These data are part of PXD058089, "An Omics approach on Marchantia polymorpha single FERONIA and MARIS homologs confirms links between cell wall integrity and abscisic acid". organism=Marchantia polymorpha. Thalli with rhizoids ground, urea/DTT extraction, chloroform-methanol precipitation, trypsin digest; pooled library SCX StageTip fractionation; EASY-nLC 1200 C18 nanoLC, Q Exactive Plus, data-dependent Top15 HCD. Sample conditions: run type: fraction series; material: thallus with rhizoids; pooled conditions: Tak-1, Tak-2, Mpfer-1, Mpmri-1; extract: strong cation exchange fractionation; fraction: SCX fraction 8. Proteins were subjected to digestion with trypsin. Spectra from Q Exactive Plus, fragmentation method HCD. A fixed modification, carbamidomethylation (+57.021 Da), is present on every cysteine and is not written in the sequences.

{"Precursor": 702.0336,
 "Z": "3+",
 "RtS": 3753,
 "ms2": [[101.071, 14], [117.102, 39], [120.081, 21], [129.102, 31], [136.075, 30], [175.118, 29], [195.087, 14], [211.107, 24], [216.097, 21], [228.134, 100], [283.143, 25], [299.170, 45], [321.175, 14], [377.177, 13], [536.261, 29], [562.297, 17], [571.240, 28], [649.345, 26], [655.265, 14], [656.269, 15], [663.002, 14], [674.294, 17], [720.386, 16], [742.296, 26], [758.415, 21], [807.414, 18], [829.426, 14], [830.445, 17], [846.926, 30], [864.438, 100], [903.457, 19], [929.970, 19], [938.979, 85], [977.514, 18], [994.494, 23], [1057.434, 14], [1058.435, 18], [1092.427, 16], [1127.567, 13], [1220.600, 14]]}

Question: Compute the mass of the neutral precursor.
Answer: (m/z − 1.00728) × 3 = 2103.079 Da.

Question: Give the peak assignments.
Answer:
ion	m/z
y3 +SSK	321.175
y5 +SQ	536.261
y6 +L	649.345
y7 +A	720.386
y8 +S	807.414
y9 +G	864.438
y10 +I	977.514
y12 +NE	1220.600
y16^2	846.926
y17^2 +L	903.457
y18^2 +A	938.979
b2 +VQ	228.134
b3 +A	299.170
b10	1127.567
y1-H2O	129.102
y18-H2O^2	929.970
y19-NH3^2	994.494
b2-NH3	211.107
TN internal	216.097
Q immonium	101.071

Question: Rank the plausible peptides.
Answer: {"VQALTNEKNEIGSALSQSSK": "99%"}
Likely co-fragmented peptide: YRIEPVASQSDLSYDSDR/3 at m/z 701.00, with y1 175.118, y3 377.177, b4 562.297, y5 655.265, y6 742.296, b6 758.415, y9 1057.434